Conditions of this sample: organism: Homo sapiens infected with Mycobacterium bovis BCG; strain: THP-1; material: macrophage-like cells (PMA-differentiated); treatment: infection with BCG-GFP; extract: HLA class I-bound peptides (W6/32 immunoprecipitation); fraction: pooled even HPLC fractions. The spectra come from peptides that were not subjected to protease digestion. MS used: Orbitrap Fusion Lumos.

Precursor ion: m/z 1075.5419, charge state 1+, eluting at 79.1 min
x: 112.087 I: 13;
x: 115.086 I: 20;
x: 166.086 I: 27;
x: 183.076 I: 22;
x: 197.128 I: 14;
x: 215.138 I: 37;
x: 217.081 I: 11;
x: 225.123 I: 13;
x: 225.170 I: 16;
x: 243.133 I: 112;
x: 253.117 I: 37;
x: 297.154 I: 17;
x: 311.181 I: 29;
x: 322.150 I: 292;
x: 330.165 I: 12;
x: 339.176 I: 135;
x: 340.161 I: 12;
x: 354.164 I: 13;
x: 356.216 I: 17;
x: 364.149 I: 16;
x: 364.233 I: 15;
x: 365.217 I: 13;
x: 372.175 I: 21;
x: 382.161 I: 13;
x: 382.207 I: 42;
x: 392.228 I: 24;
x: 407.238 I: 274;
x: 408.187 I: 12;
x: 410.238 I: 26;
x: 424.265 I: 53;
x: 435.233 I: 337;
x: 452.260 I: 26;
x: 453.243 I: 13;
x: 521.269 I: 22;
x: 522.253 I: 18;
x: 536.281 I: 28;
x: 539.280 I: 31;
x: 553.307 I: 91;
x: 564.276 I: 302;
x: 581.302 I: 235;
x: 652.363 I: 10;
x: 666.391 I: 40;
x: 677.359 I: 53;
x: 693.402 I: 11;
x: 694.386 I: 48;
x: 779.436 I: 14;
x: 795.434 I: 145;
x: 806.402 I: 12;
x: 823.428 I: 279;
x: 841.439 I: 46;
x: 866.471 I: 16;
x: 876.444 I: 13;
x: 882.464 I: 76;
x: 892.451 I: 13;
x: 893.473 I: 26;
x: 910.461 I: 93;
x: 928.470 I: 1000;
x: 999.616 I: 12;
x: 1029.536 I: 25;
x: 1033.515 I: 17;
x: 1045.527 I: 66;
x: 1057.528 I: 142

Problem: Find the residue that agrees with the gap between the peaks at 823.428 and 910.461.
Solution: Measured gap 87.033 versus residue mass 87.032: a match to serine (S).

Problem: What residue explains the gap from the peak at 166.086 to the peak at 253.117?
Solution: The residue matching the gap of 87.031 is serine (S), residue mass 87.032.

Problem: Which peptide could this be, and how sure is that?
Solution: (pyro)-QARIEIESF [99%]

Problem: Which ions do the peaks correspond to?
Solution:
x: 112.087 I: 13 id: imm(R-NH3);
x: 115.086 I: 20 id: n/a;
x: 166.086 I: 27 id: y1;
x: 183.076 I: 22 id: b2;
x: 197.128 I: 14 id: n/a;
x: 215.138 I: 37 id: n/a;
x: 217.081 I: 11 id: n/a;
x: 225.123 I: 13 id: n/a;
x: 225.170 I: 16 id: n/a;
x: 243.133 I: 112 id: n/a;
x: 253.117 I: 37 id: y2;
x: 297.154 I: 17 id: n/a;
x: 311.181 I: 29 id: a3;
x: 322.150 I: 292 id: n/a;
x: 330.165 I: 12 id: internal IES;
x: 339.176 I: 135 id: b3;
x: 340.161 I: 12 id: n/a;
x: 354.164 I: 13 id: internal EIE-H2O;
x: 356.216 I: 17 id: internal IEI;
x: 364.149 I: 16 id: y3-H2O;
x: 364.233 I: 15 id: n/a;
x: 365.217 I: 13 id: n/a;
x: 372.175 I: 21 id: internal EIE;
x: 382.161 I: 13 id: y3;
x: 382.207 I: 42 id: n/a;
x: 392.228 I: 24 id: n/a;
x: 407.238 I: 274 id: n/a;
x: 408.187 I: 12 id: n/a;
x: 410.238 I: 26 id: n/a;
x: 424.265 I: 53 id: a4;
x: 435.233 I: 337 id: b4-NH3;
x: 452.260 I: 26 id: b4;
x: 453.243 I: 13 id: n/a;
x: 521.269 I: 22 id: n/a;
x: 522.253 I: 18 id: n/a;
x: 536.281 I: 28 id: n/a;
x: 539.280 I: 31 id: n/a;
x: 553.307 I: 91 id: a5;
x: 564.276 I: 302 id: b5-NH3;
x: 581.302 I: 235 id: b5;
x: 652.363 I: 10 id: n/a;
x: 666.391 I: 40 id: a6;
x: 677.359 I: 53 id: b6-NH3;
x: 693.402 I: 11 id: n/a;
x: 694.386 I: 48 id: b6;
x: 779.436 I: 14 id: n/a;
x: 795.434 I: 145 id: a7;
x: 806.402 I: 12 id: b7-NH3;
x: 823.428 I: 279 id: b7;
x: 841.439 I: 46 id: n/a;
x: 866.471 I: 16 id: n/a;
x: 876.444 I: 13 id: y7-NH3;
x: 882.464 I: 76 id: a8;
x: 892.451 I: 13 id: b8-H2O;
x: 893.473 I: 26 id: y7;
x: 910.461 I: 93 id: b8;
x: 928.470 I: 1000 id: n/a;
x: 999.616 I: 12 id: n/a;
x: 1029.536 I: 25 id: n/a;
x: 1033.515 I: 17 id: n/a;
x: 1045.527 I: 66 id: n/a;
x: 1057.528 I: 142 id: precursor-H2O

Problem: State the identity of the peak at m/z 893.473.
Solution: m/z 893.473 represents y7, namely the last 7 residues (RIEIESF), charge 1+.